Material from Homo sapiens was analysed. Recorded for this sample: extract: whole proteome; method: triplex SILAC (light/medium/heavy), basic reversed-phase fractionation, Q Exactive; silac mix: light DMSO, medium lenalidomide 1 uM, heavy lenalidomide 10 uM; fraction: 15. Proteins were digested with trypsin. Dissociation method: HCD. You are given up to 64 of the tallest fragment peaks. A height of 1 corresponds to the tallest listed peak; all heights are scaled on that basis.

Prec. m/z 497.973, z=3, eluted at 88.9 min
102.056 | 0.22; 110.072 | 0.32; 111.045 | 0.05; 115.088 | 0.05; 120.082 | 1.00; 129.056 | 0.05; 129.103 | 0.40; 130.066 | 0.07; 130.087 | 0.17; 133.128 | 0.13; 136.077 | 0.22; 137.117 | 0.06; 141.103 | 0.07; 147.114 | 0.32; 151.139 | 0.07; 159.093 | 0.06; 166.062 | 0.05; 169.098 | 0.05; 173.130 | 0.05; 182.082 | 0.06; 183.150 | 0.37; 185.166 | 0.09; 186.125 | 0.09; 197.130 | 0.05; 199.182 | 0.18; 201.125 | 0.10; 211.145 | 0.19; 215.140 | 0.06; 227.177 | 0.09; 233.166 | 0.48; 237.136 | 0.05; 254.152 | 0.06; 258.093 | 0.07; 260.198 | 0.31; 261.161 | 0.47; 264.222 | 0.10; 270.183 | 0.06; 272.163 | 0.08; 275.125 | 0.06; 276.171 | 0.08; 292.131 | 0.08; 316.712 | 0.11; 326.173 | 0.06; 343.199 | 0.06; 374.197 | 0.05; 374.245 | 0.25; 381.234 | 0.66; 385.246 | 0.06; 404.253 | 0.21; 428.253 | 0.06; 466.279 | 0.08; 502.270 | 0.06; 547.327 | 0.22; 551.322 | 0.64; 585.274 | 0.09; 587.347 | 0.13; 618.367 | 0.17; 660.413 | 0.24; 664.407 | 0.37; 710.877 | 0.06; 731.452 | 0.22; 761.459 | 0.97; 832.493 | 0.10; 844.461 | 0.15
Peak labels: 147.114 [y1], 260.198 [y2], 404.253 [y4], 551.322 [y5], 664.407 [y6], 761.459 [y7], 381.234 [y7 2+], 832.493 [y8], 276.171 [b2], 547.327 [b5], 660.413 [b6], 731.452 [b7], 129.103 [y1-H2O], 130.087 [y1-NH3], 186.125 [b3-H2O 2+], 141.103 [internal AP-CO], 169.098 [internal AP], 173.130 [internal LS-CO], 183.150 [internal PL-CO], 201.125 [internal LS], 211.145 [internal PL], 233.166 [internal LF-CO], 254.152 [internal LSA-H2O], 261.161 [internal LF], 272.163 [internal LSA], 292.131 [internal FGS], 343.199 [internal SALA], 385.246 [internal LSAL], 502.270 [internal PLFGS], 120.082 [immonium F]
Top hit: FKLSALAPLFGSLK
Confidence in the match: 99%
Modifications: none
Chemical formula: C73H118N16O17
Theoretical neutral mass: 1490.8861 Da
Explained intensity: 70%
Bonds covered: 9 of 13
From protein: Probable ATP-dependent RNA helicase DDX60 (DDX60, Q8IY21)
Taxon: Homo sapiens
Measured neutral mass: 1490.897 Da
Residues whose order the peaks leave open: F1-K2, L3-A5, G11-S12